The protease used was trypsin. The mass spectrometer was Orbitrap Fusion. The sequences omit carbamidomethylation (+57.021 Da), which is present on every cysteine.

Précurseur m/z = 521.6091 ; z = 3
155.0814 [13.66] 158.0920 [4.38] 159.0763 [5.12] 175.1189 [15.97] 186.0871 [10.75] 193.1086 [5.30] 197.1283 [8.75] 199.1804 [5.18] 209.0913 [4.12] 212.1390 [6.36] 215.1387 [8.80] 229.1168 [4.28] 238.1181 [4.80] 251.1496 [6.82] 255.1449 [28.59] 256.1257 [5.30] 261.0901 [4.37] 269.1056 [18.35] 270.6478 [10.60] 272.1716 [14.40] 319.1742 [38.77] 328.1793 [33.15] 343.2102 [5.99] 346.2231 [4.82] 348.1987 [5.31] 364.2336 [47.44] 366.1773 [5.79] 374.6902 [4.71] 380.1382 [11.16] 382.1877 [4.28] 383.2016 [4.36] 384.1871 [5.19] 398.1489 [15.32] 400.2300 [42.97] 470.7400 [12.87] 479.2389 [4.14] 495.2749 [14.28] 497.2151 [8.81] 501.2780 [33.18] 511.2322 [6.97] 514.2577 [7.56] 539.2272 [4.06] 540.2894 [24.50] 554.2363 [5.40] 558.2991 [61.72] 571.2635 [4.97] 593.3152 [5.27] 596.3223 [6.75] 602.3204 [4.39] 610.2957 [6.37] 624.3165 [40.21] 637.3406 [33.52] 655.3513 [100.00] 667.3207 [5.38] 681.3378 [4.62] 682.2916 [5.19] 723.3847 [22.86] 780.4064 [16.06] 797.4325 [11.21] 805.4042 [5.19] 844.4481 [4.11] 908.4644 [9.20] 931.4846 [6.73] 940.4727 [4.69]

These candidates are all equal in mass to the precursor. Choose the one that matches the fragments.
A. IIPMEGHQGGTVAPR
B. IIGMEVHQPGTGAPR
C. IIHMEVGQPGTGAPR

Choice C (IIHMEVGQPGTGAPR). Match counts for b and y ions: 3 for A, 10 for B and 14 for C.

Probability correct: 99%
Fragment annotation: 155.08 is int(PG), 158.09 is y1-NH3, 159.08 is int(GT), 175.12 is y1, 186.09 is int(GQ), 199.18 is a2, 229.12 is int(EV), 251.15 is int(IH), 255.14 is y2-NH3, 261.09 is int(ME), 269.11 is int(HM), 270.65 is y6-H2O++, 272.17 is y2, 319.17 is y7-H2O++, 328.18 is y7++, 343.21 is y3, 346.22 is b3-H2O, 364.23 is b3, 380.14 is int(HME-H2O), 382.19 is int(IHM), 383.20 is y4-NH3, 384.19 is int(QPGT), 398.15 is int(HME), 400.23 is y4, 495.27 is b4, 497.22 is int(HMEV), 501.28 is y5, 511.23 is int(IHME), 540.29 is y6-H2O, 558.30 is y6, 596.32 is a5, 624.32 is b5, 637.34 is y7-H2O, 655.35 is y7, 723.38 is b6, 780.41 is b7, 908.46 is b8